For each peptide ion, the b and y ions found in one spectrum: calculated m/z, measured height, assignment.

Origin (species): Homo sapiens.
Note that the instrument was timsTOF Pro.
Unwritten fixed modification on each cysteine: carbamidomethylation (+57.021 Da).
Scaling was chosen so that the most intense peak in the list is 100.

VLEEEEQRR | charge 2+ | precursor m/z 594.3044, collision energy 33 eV
> 331.22 27 (y(2))
> 342.20 39 (b(3))
> 459.28 38 (y(3))
> 471.24 20 (b(4))
> 588.32 15 (y(4))
> 600.29 21 (b(5))
> 717.36 20 (y(5))
> 729.33 51 (b(6))
> 846.41 57 (y(6))
> 975.45 100 (y(7))
> 1013.49 24 (b(8))
> 1088.53 18 (y(8))

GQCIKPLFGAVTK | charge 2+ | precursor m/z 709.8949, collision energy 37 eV
> 248.16 100 (y(2))
> 346.12 91 (b(3))
> 418.27 65 (y(4))
> 459.20 33 (b(4))
> 475.29 44 (y(5))
> 587.30 31 (b(5))
> 622.36 34 (y(6))
> 684.35 30 (b(6))
> 735.44 31 (y(7))
> 797.43 50 (b(7))
> 832.49 83 (y(8))
> 960.59 25 (y(9))
> 1001.52 26 (b(9))
> 1072.56 38 (b(10))
> 1073.67 37 (y(10))
> 1171.63 15 (b(11))
> 1233.70 13 (y(11))
> 1272.68 19 (b(12))
> 1361.76 4 (y(12))

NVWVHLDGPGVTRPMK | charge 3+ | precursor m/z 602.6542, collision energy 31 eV
> 366.22 50 (y(6)^2)
> 375.21 58 (y(3))
> 375.21 36 (b(6)^2)
> 400.20 38 (b(3))
> 443.25 47 (y(8)^2)
> 471.76 51 (y(9)^2)
> 529.28 68 (y(10)^2)
> 531.31 34 (y(4))
> 585.82 60 (y(11)^2)
> 632.35 37 (y(5))
> 636.33 84 (b(5))
> 654.35 49 (y(12)^2)
> 703.88 60 (y(13)^2)
> 731.42 56 (y(6))
> 749.41 16 (b(6))
> 788.44 100 (y(7))
> 796.92 45 (y(14)^2)
> 830.42 55 (b(15)^2)
> 864.44 37 (b(7))
> 885.50 25 (y(8))
> 921.46 29 (b(8))
> 942.52 46 (y(9))
> 1057.55 52 (y(10))
> 1075.53 31 (b(10))
> 1170.63 42 (y(11))
> 1275.65 16 (b(12))
> 1307.69 40 (y(12))

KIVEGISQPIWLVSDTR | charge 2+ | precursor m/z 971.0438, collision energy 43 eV
> 242.19 100 (b(2))
> 276.17 62 (y(2))
> 478.23 28 (y(4))
> 527.32 68 (b(5))
> 577.29 48 (y(5))
> 640.40 65 (b(6))
> 690.38 97 (y(6))
> 727.43 32 (b(7))
> 855.49 32 (b(8))
> 876.46 37 (y(7))
> 952.55 42 (b(9))
> 1086.59 41 (y(9))
> 1214.65 28 (y(10))
> 1301.68 50 (y(11))
> 1364.79 36 (b(12))
> 1471.79 5 (y(13))
> 1665.92 27 (b(15))

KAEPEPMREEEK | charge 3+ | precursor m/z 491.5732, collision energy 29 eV
> 278.14 72 (b(5)^2)
> 329.18 77 (b(3))
> 459.72 100 (y(7)^2)
> 524.24 61 (y(8)^2)
> 555.28 42 (b(5))
> 572.77 76 (y(9)^2)
> 637.29 35 (y(10)^2)
> 690.34 63 (y(5))
> 783.37 7 (b(7))
> 821.38 82 (y(6))
> 918.43 65 (y(7))
> 1047.48 53 (y(8))
> 1144.53 53 (y(9))

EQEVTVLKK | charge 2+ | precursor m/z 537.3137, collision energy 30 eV
> 258.11 24 (b(2))
> 275.21 56 (y(2))
> 387.15 41 (b(3))
> 388.29 20 (y(3))
> 487.36 66 (y(4))
> 587.27 22 (b(5))
> 588.41 81 (y(5))
> 687.48 100 (y(6))
> 816.52 71 (y(7))
> 944.58 24 (y(8))

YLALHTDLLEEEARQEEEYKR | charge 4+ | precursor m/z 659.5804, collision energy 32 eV
> 348.19 68 (b(3))
> 362.68 86 (y(5)^2)
> 466.28 67 (y(3))
> 595.32 81 (y(4))
> 598.33 53 (b(5))
> 604.80 95 (y(9)^2)
> 649.83 71 (b(11)^2)
> 669.33 58 (y(10)^2)
> 699.38 51 (b(6))
> 724.36 65 (y(5))
> 733.85 85 (y(11)^2)
> 798.37 100 (y(12)^2)
> 814.41 70 (b(7))
> 854.91 61 (y(13)^2)
> 911.45 36 (y(14)^2)
> 927.49 42 (b(8))
> 968.97 87 (y(15)^2)
> 981.46 36 (y(7))
> 1019.49 86 (y(16)^2)
> 1021.00 57 (b(17)^2)
> 1088.02 66 (y(17)^2)

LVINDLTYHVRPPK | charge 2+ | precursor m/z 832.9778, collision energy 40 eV
> 440.29 48 (b(4))
> 497.32 63 (y(4))
> 555.31 35 (b(5))
> 596.39 100 (y(5))
> 733.45 64 (y(6))
> 896.51 93 (y(7))
> 997.56 68 (y(8))
> 1110.64 82 (y(9))
> 1168.64 59 (b(10))
> 1225.67 36 (y(10))
> 1339.71 15 (y(11))
> 1452.80 58 (y(12))

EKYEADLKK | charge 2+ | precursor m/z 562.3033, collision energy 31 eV
> 275.21 21 (y(2))
> 388.29 17 (y(3))
> 421.21 12 (b(3))
> 503.32 21 (y(4))
> 550.25 14 (b(4))
> 574.36 27 (y(5))
> 703.40 16 (y(6))
> 736.31 43 (b(6))
> 866.46 100 (y(7))

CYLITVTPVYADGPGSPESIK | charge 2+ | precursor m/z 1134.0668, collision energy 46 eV
> 260.20 37 (y(2))
> 437.19 100 (b(3))
> 550.27 49 (b(4))
> 573.32 56 (y(5))
> 651.32 18 (b(5))
> 750.39 65 (b(6))
> 851.43 44 (b(7))
> 871.45 39 (y(9))
> 1057.52 17 (y(11))
> 1319.65 59 (y(13))
> 1416.70 19 (y(14))